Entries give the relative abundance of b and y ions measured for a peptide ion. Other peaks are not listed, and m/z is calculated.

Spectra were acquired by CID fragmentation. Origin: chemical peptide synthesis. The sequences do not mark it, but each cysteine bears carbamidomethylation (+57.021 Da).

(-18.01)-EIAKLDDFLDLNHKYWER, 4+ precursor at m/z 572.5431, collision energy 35
382.533 ... 3 <y8^3>
391.203 ... 1 <y5^2>
420.876 ... 4 <y9^3>
424.255 ... 1 <b4>
458.570 ... 16 <y10^3>
459.733 ... 6 <y6^2>
490.241 ... 4 <y3>
507.593 ... 13 <y11^3>
516.754 ... 6 <y7^2>
537.340 ... 2 <b5>
545.935 ... 3 <y12^3>
621.972 ... 13 <y14^3>
630.810 ... 100 <y9^2>
652.366 ... 3 <b6>
653.304 ... 7 <y4>
664.671 ... 4 <y15^3>
687.352 ... 52 <y10^2>
688.350 ... 22 <y16^3>
760.886 ... 7 <y11^2>
767.393 ... 23 <b7>
781.399 ... 2 <y5>
818.399 ... 4 <y12^2>
875.913 ... 1 <y13^2>
914.462 ... 17 <b8>
1142.573 ... 2 <b10>

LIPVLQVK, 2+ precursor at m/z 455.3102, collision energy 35
227.175 ... 22 <b2>
342.226 ... 100 <y6^2>
487.324 ... 1 <y4>
683.445 ... 73 <y6>

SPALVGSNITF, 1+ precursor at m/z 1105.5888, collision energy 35
369.213 ... 3 <b4>
468.282 ... 14 <b5>
525.303 ... 6 <b6>
581.293 ... 1 <y5>
612.335 ... 4 <b7>
638.314 ... 7 <y6>
726.378 ... 16 <b8>
737.383 ... 13 <y7>
839.462 ... 100 <b9>
850.467 ... 9 <y8>
921.504 ... 3 <y9>
940.510 ... 37 <b10>

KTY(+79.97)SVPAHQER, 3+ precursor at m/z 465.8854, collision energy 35
175.119 ... 8 <y1>
230.150 ... 1 <b2>
280.609 ... 2 <b4^2>
285.143 ... 47 <y4^2>
304.162 ... 7 <y2>
320.662 ... 3 <y5^2>
369.188 ... 100 <y6^2>
378.670 ... 5 <b6^2>
414.189 ... 8 <b7^2>
418.722 ... 3 <y7^2>
432.220 ... 44 <y3>
473.180 ... 1 <b3>
482.718 ... 10 <b8^2>
546.747 ... 7 <b9^2>
560.212 ... 7 <b4>
569.279 ... 32 <y4>
583.753 ... 11 <y9^2>
611.269 ... 9 <b10^2>
634.277 ... 35 <y10^2>
640.316 ... 19 <y5>
659.280 ... 50 <b5>
737.369 ... 32 <y6>
827.370 ... 15 <b7>
836.437 ... 2 <y7>
923.469 ... 2 <y8>

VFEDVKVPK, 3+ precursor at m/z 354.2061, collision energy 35
147.113 ... 2 <y1>
244.166 ... 3 <y2>
247.144 ... 10 <b2>
285.702 ... 68 <y5^2>
343.234 ... 7 <y3>
376.187 ... 1 <b3>
407.737 ... 27 <y7^2>
471.329 ... 2 <y4>
481.271 ... 100 <y8^2>
491.214 ... 21 <b4>
685.424 ... 2 <y6>

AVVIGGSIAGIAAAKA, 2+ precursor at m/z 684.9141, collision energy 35
218.150 ... 9 <y2>
270.181 ... 16 <b3>
289.187 ... 9 <y3>
360.224 ... 20 <y4>
383.265 ... 12 <b4>
431.261 ... 33 <y5>
440.287 ... 11 <b5>
497.308 ... 5 <b6>
544.345 ... 6 <y6>
550.327 ... 14 <y13^2>
584.340 ... 13 <b7>
599.861 ... 24 <y14^2>
601.367 ... 53 <y7>
640.390 ... 100 <b15^2>
649.396 ... 2 <y15^2>
672.404 ... 33 <y8>
697.424 ... 9 <b8>
768.461 ... 36 <b9>
785.488 ... 14 <y9>
825.483 ... 8 <b10>
872.520 ... 10 <y10>
929.541 ... 31 <y11>
938.567 ... 33 <b11>
986.563 ... 67 <y12>
1009.604 ... 30 <b12>
1080.641 ... 18 <b13>
1099.647 ... 21 <y13>
1151.678 ... 69 <b14>
1198.715 ... 4 <y14>

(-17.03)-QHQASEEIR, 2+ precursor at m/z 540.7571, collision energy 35
175.119 ... 7 <y1>
249.098 ... 60 <b2>
288.203 ... 44 <y2>
377.157 ... 79 <b3>
417.246 ... 21 <y3>
448.194 ... 51 <b4>
485.241 ... 2 <y8^2>
546.288 ... 12 <y4>
633.320 ... 97 <y5>
664.269 ... 7 <b6>
704.357 ... 100 <y6>
793.311 ... 30 <b7>
832.416 ... 68 <y7>
906.395 ... 9 <b8>

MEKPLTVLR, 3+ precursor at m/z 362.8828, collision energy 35
175.119 ... 4 <y1>
194.139 ... 7 <y3^2>
244.663 ... 8 <y4^2>
261.090 ... 16 <b2>
288.203 ... 42 <y2>
300.165 ... 11 <b5^2>
349.732 ... 7 <y6^2>
350.689 ... 14 <b6^2>
387.271 ... 46 <y3>
400.223 ... 7 <b7^2>
413.779 ... 43 <y7^2>
456.765 ... 1 <b8^2>
478.300 ... 100 <y8^2>
486.238 ... 1 <b4>
488.319 ... 30 <y4>
599.322 ... 5 <b5>
601.403 ... 1 <y5>
698.456 ... 25 <y6>
700.370 ... 8 <b6>

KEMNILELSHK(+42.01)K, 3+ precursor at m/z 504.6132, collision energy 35
147.113 ... 3 <y1>
227.642 ... 2 <y3^2>
258.145 ... 4 <b2>
271.158 ... 9 <y4^2>
308.660 ... 3 <b5^2>
317.218 ... 12 <y2>
327.700 ... 19 <y5^2>
365.202 ... 4 <b6^2>
389.185 ... 2 <b3>
392.222 ... 5 <y6^2>
429.723 ... 3 <b7^2>
448.764 ... 13 <y7^2>
454.277 ... 20 <y3>
486.265 ... 72 <b8^2>
529.781 ... 6 <b9^2>
541.309 ... 38 <y4>
562.327 ... 4 <y9^2>
598.311 ... 6 <b10^2>
616.312 ... 38 <b5>
627.847 ... 31 <y10^2>
654.393 ... 30 <y5>
683.363 ... 27 <b11^2>
692.369 ... 100 <y11^2>
729.396 ... 12 <b6>
783.436 ... 31 <y6>
858.439 ... 27 <b7>
896.520 ... 7 <y7>
971.523 ... 2 <b8>
1058.555 ... 1 <b9>
1195.614 ... 1 <b10>

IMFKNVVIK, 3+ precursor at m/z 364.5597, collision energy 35
147.113 ... 2 <y1>
245.132 ... 9 <b2>
260.197 ... 4 <y2>
350.739 ... 2 <y6^2>
359.265 ... 3 <y3>
416.741 ... 1 <b7^2>
424.274 ... 100 <y7^2>
458.334 ... 1 <y4>
489.794 ... 23 <y8^2>
572.377 ... 1 <y5>

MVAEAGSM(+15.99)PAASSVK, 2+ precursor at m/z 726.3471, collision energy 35
231.116 ... 5 <b2>
246.181 ... 2 <y2>
302.153 ... 7 <b3>
333.213 ... 6 <y3>
403.707 ... 7 <y8^2>
420.245 ... 35 <y4>
431.196 ... 13 <b4>
447.223 ... 1 <y9^2>
491.282 ... 11 <y5>
502.233 ... 23 <b5>
511.253 ... 8 <y11^2>
559.254 ... 10 <b6>
562.320 ... 1 <y6>
575.774 ... 8 <y12^2>
611.293 ... 52 <y13^2>
646.286 ... 8 <b7>
659.372 ... 100 <y7>
660.827 ... 23 <y14^2>
793.322 ... 45 <b8>
806.408 ... 25 <y8>
893.440 ... 29 <y9>
950.461 ... 97 <y10>
961.412 ... 7 <b10>
1021.498 ... 58 <y11>
1032.449 ... 30 <b11>
1119.481 ... 7 <b12>
1150.541 ... 17 <y12>
1206.513 ... 3 <b13>
1221.578 ... 18 <y13>
1305.581 ... 7 <b14>